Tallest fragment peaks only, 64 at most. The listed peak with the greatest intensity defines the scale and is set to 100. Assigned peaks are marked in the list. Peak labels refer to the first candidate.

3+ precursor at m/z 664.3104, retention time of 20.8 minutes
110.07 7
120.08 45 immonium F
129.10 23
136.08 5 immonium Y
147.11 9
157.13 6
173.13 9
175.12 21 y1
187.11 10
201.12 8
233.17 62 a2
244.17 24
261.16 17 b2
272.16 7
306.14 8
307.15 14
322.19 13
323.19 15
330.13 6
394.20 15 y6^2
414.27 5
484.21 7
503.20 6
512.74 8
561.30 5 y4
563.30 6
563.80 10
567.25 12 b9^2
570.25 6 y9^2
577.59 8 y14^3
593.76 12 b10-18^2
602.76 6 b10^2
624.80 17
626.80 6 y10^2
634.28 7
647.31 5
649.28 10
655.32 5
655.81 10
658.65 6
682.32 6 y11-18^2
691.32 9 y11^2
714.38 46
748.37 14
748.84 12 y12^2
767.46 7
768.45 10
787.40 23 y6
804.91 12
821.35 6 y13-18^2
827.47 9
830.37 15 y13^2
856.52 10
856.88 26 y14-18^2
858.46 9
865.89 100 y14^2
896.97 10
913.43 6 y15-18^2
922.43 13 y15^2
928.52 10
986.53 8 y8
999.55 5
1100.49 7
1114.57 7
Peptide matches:
  FIAYDEIDKAPEEKER, carrying a calcium ion in place of two protons (+37.947 Da) at an undetermined site: high
Protein match: Elongation factor Tu (tuf, Q727D5)
Taxon: Nitratidesulfovibrio vulgaris

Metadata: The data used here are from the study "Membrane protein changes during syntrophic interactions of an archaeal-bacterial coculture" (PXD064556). Organisms in this study: Nitratidesulfovibrio vulgaris str. Hildenborough and Methanococcus maripaludis S2. Proteolysis: trypsin. Mass spectrometer Orbitrap Exploris 480, fragmentation HCD.